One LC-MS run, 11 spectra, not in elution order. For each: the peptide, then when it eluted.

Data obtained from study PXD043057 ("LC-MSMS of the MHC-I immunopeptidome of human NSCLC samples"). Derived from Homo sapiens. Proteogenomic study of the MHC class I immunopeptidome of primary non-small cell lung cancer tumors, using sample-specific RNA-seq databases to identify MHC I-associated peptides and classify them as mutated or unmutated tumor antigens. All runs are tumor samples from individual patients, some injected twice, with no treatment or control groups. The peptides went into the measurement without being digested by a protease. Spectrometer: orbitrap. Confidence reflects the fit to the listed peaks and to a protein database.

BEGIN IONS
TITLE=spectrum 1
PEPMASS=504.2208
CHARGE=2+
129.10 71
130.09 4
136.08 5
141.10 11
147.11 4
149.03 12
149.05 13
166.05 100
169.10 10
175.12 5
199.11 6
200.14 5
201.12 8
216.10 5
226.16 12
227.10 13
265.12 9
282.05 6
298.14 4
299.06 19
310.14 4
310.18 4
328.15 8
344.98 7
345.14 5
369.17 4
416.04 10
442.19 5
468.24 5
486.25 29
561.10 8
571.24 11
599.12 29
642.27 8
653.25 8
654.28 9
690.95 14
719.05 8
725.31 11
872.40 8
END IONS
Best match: APETNETVM(+15.99)
How sure: 0.99
Runners-up: none
Assignments: a_2+ = 141.10 | y_1+ = 166.05 | b_2+ = 169.10 | y_2-CH4SO+ = 201.12 | y_2+ = 265.12 | b_3+ = 298.14 | internal-PET-H2O = 310.14 | internal-PET = 328.15 | internal-ETN = 345.14 | internal-PETN = 442.19 | internal-PETNE = 571.24 | b_6+ = 642.27 | b_7-H2O+ = 725.31 | y_8-CH4SO+ = 872.40
tR = 19.8 min

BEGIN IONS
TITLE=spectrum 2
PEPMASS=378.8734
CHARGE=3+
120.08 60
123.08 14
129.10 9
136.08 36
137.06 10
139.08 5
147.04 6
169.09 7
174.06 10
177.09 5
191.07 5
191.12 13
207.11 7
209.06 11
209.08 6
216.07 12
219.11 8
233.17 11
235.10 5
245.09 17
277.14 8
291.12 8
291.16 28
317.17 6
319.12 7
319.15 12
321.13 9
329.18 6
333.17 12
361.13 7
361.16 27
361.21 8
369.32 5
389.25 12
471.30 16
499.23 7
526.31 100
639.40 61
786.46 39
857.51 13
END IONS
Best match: NYAFLHRTL
How sure: 0.99
Runners-up: none
Assignments: immonium F = 120.08 | immonium Y = 136.08 | internal-AF-CO = 191.12 | internal-AF = 219.11 | y_3+ = 389.25 | y_4+ = 526.31 | y_5+ = 639.40 | y_6+ = 786.46 | y_7+ = 857.51
tR = 79.0 min

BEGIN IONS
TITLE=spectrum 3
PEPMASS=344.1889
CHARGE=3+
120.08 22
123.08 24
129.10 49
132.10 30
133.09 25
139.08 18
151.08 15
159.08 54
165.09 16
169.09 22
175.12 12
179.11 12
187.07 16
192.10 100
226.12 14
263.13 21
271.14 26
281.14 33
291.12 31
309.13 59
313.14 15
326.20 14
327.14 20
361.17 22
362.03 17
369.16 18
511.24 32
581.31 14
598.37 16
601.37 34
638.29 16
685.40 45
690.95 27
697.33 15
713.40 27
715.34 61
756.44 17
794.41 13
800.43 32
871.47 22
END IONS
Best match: DADKERLAI
How sure: 0.98
Runners-up: none
Assignments: y_1+ = 132.10 | a_2+ = 159.08 | b_2+ = 187.07 | y_5+ = 601.37 | b_6-H2O+ = 697.33 | b_6+ = 715.34
tR = 56.6 min

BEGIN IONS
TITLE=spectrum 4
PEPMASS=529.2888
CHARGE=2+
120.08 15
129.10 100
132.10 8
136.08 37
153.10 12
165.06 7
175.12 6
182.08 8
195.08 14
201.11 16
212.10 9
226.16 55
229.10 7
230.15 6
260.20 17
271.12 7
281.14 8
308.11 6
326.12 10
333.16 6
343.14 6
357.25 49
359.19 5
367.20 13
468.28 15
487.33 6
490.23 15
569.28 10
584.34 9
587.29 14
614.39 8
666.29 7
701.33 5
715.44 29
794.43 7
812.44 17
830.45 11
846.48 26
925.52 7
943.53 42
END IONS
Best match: NPMTKEPKL
How sure: 0.99
Runners-up: none
Assignments: y_1+ = 132.10 | b_2-NH3+ = 195.08 | b_2+ = 212.10 | y_2+ = 260.20 | b_3-NH3+ = 326.12 | b_3+ = 343.14 | y_3+ = 357.25 | internal-TKE = 359.19 | y_4-H2O+ = 468.28 | internal-MTKE = 490.23 | internal-PMTKE = 587.29 | y_5+ = 614.39 | b_6+ = 701.33 | y_6+ = 715.44 | y_7+ = 846.48 | y_8-H2O+ = 925.52 | y_8+ = 943.53
tR = 48.2 min

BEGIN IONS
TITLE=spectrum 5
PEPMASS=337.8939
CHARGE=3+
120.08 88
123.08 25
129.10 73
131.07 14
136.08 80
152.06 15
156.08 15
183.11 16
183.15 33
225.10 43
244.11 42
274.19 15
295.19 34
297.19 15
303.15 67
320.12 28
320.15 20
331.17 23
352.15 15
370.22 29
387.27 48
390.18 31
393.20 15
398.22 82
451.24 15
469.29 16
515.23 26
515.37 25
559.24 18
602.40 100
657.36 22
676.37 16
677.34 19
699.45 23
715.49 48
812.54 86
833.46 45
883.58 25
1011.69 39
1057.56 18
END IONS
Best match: KAPLSKVRL
How sure: 0.99
Runners-up: none
Assignments: b_2-NH3+ = 183.11 | b_3+ = 297.19 | y_3+ = 387.27 | y_4+ = 515.37 | y_5+ = 602.40 | y_6+ = 715.49 | y_7+ = 812.54 | y_8+ = 883.58
tR = 51.0 min

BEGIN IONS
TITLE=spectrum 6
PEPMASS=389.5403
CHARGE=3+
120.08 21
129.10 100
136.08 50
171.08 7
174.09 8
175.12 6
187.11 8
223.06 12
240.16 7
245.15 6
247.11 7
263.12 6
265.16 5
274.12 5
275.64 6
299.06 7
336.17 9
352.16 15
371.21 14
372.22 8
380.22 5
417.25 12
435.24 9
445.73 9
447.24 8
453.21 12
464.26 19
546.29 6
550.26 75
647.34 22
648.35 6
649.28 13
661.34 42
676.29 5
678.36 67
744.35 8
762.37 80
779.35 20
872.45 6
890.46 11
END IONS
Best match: IYKDTEERL
How sure: 0.99
Runners-up: none
Assignments: immonium Y = 136.08 | y_3+ = 417.25 | y_7++ = 445.73 | y_4+ = 546.29 | y_5+ = 647.34 | y_6-H2O+ = 744.35 | y_6+ = 762.37 | y_7-H2O+ = 872.45 | y_7+ = 890.46
tR = 41.2 min

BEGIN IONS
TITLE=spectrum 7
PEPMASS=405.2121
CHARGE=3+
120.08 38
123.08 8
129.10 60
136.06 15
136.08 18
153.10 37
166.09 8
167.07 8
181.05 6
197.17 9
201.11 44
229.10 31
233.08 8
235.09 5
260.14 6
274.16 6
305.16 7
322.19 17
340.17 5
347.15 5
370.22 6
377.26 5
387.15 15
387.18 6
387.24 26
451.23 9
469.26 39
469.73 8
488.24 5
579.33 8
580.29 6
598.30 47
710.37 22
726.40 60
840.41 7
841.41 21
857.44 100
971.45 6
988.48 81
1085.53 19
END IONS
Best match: KPMMKEFRF
How sure: 0.99
Runners-up: none
Assignments: immonium F = 120.08 | y_1+ = 166.09 | internal-PM-CO = 201.11 | internal-PM = 229.10 | internal-MK = 260.14 | y_2-NH3+ = 305.16 | y_2+ = 322.19 | b_3-NH3+ = 340.17 | y_3+ = 469.26 | b_4+ = 488.24 | y_4-H2O+ = 580.29 | y_4+ = 598.30 | y_5+ = 726.40 | y_6-NH3+ = 840.41 | y_6+ = 857.44 | y_7-NH3+ = 971.45 | y_7+ = 988.48 | y_8+ = 1085.53
tR = 78.9 min

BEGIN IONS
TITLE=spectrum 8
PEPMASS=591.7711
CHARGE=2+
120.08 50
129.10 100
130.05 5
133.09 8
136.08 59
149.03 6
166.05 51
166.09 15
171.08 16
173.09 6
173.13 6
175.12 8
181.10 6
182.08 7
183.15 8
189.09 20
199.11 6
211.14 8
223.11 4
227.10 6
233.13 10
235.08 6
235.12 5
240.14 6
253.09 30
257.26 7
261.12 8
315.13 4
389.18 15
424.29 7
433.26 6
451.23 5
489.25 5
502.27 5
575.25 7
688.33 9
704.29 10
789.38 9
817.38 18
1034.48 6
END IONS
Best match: LPYQGEELSM(+15.99)
How sure: 0.99
Runners-up: none
Assignments: immonium Y = 136.08 | y_1+ = 166.05 | a_2+ = 183.15 | y_2-CH4SO+ = 189.09 | b_2+ = 211.14 | y_2-H2O+ = 235.08 | y_2+ = 253.09 | internal-QGE = 315.13 | internal-PYQ = 389.18 | b_4+ = 502.27 | internal-PYQGE = 575.25 | b_6+ = 688.33 | internal-PYQGEE = 704.29 | a_7+ = 789.38 | b_7+ = 817.38
tR = 56.4 min

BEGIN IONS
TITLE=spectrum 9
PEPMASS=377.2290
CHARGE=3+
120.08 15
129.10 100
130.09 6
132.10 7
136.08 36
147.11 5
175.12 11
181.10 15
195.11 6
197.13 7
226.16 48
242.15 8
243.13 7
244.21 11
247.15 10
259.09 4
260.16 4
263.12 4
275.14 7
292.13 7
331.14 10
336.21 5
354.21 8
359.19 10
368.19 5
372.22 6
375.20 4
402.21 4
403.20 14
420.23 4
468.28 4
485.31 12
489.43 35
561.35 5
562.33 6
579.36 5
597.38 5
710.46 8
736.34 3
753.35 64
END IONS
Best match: KYQPKPKQI
How sure: 0.99
Runners-up: none
Assignments: y_1+ = 132.10 | immonium Y = 136.08 | y_2-H2O+ = 242.15 | y_2-NH3+ = 243.13 | y_2+ = 260.16 | b_2-NH3+ = 275.14 | internal-QPK = 354.21 | b_3-H2O+ = 402.21 | b_3-NH3+ = 403.20 | b_3+ = 420.23 | y_4-NH3+ = 468.28 | y_4+ = 485.31 | internal-PKPKQ = 579.36 | y_6+ = 710.46
tR = 20.1 min

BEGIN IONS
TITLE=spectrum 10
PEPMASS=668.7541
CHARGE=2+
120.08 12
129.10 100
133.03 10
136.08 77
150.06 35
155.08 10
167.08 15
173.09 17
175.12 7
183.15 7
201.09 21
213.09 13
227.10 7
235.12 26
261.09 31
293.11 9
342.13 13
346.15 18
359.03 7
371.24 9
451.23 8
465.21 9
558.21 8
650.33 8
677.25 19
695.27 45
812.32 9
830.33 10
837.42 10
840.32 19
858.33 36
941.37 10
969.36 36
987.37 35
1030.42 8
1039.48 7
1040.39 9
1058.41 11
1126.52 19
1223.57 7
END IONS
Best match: HPEDSEYEAEM
How sure: 0.95
Runners-up: HPESDEYEAEM [0.05]
These differ by one swap of neighbours.
Assignments (first sequence): immonium Y = 136.08 | y_1+ = 150.06 | internal-EA-CO = 173.09 | internal-EA = 201.09 | internal-PE = 227.10 | b_2+ = 235.12 | y_2-H2O+ = 261.09 | internal-EY = 293.11 | internal-PED = 342.13 | b_3-H2O+ = 346.15 | internal-PEDSE = 558.21 | b_6-H2O+ = 677.25 | b_6+ = 695.27 | a_7+ = 830.33 | b_7-H2O+ = 840.32 | b_7+ = 858.33 | b_8-H2O+ = 969.36 | b_8+ = 987.37 | a_9+ = 1030.42 | b_9-H2O+ = 1040.39 | b_9+ = 1058.41
tR = 45.8 min

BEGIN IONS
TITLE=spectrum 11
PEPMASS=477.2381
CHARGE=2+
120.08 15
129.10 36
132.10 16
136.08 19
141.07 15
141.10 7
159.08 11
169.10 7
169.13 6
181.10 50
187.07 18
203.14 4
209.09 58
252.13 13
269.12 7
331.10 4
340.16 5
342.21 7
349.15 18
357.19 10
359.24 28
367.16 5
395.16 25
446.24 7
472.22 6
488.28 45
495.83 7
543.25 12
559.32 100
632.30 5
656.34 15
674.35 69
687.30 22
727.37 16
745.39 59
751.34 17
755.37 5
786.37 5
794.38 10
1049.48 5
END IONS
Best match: (-17.03)-QPADAERAL
How sure: 0.99
Runners-up: none
Assignments: y_1+ = 132.10 | internal-PA-CO = 141.10 | internal-AD-CO = 159.08 | internal-PA = 169.10 | a_2+ = 181.10 | internal-AD = 187.07 | y_2+ = 203.14 | b_2+ = 209.09 | a_3+ = 252.13 | y_3-NH3+ = 342.21 | internal-AER = 357.19 | y_3+ = 359.24 | a_4+ = 367.16 | b_4+ = 395.16 | internal-DAER = 472.22 | y_4+ = 488.28 | y_5+ = 559.32 | y_6-H2O+ = 656.34 | y_6+ = 674.35 | y_7-H2O+ = 727.37 | y_7+ = 745.39 | b_7+ = 751.34
tR = 54.5 min